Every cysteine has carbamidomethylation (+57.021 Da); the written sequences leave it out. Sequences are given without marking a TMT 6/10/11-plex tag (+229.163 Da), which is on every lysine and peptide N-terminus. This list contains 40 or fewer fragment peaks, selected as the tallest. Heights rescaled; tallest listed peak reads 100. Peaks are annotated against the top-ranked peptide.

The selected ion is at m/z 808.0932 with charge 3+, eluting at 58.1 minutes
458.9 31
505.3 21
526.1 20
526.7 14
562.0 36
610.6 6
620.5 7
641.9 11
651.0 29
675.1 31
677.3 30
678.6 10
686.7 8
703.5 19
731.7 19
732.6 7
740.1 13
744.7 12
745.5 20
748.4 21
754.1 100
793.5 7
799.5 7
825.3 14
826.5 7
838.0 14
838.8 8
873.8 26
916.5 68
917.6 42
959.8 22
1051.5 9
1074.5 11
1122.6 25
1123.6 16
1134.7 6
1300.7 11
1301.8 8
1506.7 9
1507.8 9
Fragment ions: 505.3: y2 +EK, 620.5: y3 +D, 677.3: y4 +G, 748.4: y5 +A, 916.5: y7 +PA, 458.9: y7^2+, 1074.5: y9 +GT, 1300.7: y11 +PE, 651.0: y11^2+, 686.7: y12^2+ +A, 799.5: y14^2+ +PE, 825.3: b6, 1051.5: b8 +PE, 526.7: b8^2+, 1122.6: b9 +A, 562.0: b9^2+, 610.6: b10^2+ +P, 675.1: b11^2+ +E, 703.5: b12^2+ +G, 1506.7: b13 +T, 754.1: b13^2+, 838.0: b15^2+ +PA, 873.8: b16^2+ +A, 959.8: b18^2+ +GD, 641.9: y11-18^2+, 793.5: b14-18^2+, 826.5: b6 isotope, 917.6: y7 isotope, 1123.6: b9 isotope, 1301.8: y11 isotope, 1507.8: b13 isotope
Likeliest peptide: RPAEAAPEAPEGTPAAGDEK
Chance of being right: 0.99
Calculated mass: 2421.2542 Da
Precursor mass error: +1.5 ppm
Source protein: Rna binding protein (PAPYR_7728, A0ABQ8UCA4)
Protein positions: 6-25
Observed mass: 2421.258 Da
Stretches of unproven order: R1-A6, P7-E8, P14-A15, E19-K20

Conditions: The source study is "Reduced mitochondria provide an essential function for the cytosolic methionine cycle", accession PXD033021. Taxon: Paratrimastix pyriformis. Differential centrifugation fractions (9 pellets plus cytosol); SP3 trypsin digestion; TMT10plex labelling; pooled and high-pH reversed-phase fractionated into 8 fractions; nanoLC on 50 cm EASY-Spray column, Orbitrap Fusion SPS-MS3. The digest was prepared with trypsin. Acquisition details: instrument Orbitrap Fusion, fragmentation CID. The fragment scans are low resolution (about ±0.5 m/z).